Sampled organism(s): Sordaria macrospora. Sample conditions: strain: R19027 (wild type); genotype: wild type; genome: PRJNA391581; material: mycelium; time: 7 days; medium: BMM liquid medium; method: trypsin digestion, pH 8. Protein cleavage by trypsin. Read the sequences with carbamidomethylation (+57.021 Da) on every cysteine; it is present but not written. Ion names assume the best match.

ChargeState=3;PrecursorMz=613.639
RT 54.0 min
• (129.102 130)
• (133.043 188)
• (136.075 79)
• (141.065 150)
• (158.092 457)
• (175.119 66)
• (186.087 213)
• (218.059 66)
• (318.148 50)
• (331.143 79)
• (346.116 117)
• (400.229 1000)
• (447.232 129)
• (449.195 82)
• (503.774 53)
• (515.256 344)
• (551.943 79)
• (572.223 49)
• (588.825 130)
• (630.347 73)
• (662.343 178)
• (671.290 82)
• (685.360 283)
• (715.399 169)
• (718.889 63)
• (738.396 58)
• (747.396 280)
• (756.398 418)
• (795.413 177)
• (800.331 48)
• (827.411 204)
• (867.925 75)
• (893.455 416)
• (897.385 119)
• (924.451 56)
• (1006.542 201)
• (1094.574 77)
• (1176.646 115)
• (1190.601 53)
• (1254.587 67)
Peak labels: y1 +R (175.119); y4 +GPA (400.229); y5 +N[Deamidated] (515.256); y7 +AV (685.360); y8 +A (756.398); y9 +H (893.455); y9++ (447.232); y10 +L (1006.542); y10++ (503.774); y12 +GL (1176.646); y12++ (588.825); y13++ +M[Oxidation] (662.343); y14++ +L (718.889); y15++ +G (747.396); y16++ +C (827.411); y16+++ (551.943); b2 +NA (186.087); b3 +C (346.116); y13-CH4SO++ (630.347); y15-CH4SO++ (715.399); y16-CH4SO++ (795.413); a2 (158.092); CG internal (218.059); GLM[Oxidation] internal (318.148); CGL internal (331.143); imm. C(cam) (133.043)
Ranked matches: {"NACGLM[Oxidation]GLLHAAVN[Deamidated]GPAR": "very strong"}
Molecular formula: C76H127N25O24S2; Calculated monoisotopic mass: 1837.8927 Da; Matched intensity: 83%; Bond coverage: 12 of 17; Source protein: Ubiquitin carboxyl-terminal hydrolase (SMACR_00977, A0A8S8ZP99); Residues: 110-127; Stretches of unproven order: N1-A2, G7-L8, A12-V13, G15-A17